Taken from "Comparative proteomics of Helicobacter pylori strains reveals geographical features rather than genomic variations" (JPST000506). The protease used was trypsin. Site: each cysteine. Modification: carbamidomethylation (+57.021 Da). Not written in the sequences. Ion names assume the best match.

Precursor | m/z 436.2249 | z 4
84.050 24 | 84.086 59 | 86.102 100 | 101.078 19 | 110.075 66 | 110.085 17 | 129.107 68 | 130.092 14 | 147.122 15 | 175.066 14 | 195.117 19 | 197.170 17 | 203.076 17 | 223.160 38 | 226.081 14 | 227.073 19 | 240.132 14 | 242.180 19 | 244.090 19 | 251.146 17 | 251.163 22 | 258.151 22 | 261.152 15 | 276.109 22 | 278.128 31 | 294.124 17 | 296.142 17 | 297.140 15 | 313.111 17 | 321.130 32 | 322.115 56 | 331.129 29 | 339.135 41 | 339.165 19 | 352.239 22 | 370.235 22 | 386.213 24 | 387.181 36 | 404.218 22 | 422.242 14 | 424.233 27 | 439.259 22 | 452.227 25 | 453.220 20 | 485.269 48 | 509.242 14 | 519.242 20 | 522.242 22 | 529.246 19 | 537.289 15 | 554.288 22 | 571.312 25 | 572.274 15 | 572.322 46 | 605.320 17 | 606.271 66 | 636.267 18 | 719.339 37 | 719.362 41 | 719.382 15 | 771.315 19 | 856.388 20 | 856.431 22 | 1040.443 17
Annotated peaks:
- y3, 404.218
- y4, 519.242
- y5, 606.271
- y6, 719.362
- y7, 856.431
- y9²⁺, 529.246
- b4, 485.269
- y3-NH3, 387.181
- b3-H2O, 352.239
- b5-H2O, 554.288
Proposed sequence: KLQDSISNHLSDQEK 99%
Mods: none
Calculated mass: 1740.8642 Da
Share of listed intensity explained: 19%
Bonds covered: 7 of 14
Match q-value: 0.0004